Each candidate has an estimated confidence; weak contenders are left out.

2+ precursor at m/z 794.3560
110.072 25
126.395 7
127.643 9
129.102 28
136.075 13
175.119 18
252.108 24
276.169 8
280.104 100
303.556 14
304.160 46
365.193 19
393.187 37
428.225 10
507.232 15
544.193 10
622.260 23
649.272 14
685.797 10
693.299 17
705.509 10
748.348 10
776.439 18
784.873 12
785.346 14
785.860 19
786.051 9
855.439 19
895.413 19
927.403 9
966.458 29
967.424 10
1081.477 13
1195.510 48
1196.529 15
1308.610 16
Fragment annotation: y1 175.119, y2 304.160, y5 649.272, y6 748.348, y7 895.413, y8 966.458, y9 1081.477, y10 1195.510, y11 1308.610, b3 280.104, b4 393.187, b5 507.232, b6 622.260, b7 693.299, a3 252.108, a4 365.193, p-H2O++ 785.346, imm H 110.072
Top candidate: (fo)-GGHINDAFVTEDER
ID confidence: high
Molecular formula: C66H98N20O26
Calculated monoisotopic mass: 1586.6961 Da
Backbone bonds with an ion: 9 of 13
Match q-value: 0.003
Protein: Collectrin (CLTRN, Q0VCT4)
Protein positions: 205-218
Species: Bos taurus
Measured neutral mass: 1586.697 Da
Order not shown by the fragments: G1-H3, T10-D12

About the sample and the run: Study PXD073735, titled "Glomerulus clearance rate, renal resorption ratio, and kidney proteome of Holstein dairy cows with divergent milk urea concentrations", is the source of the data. Origin (species): Bos taurus. Conditions of this sample: strain: German Holstein; material: kidney cortex and medulla; medium: total mixed ration, 15% crude protein. The peptides result from digestion with trypsin. These spectra were measured on Q Exactive HF.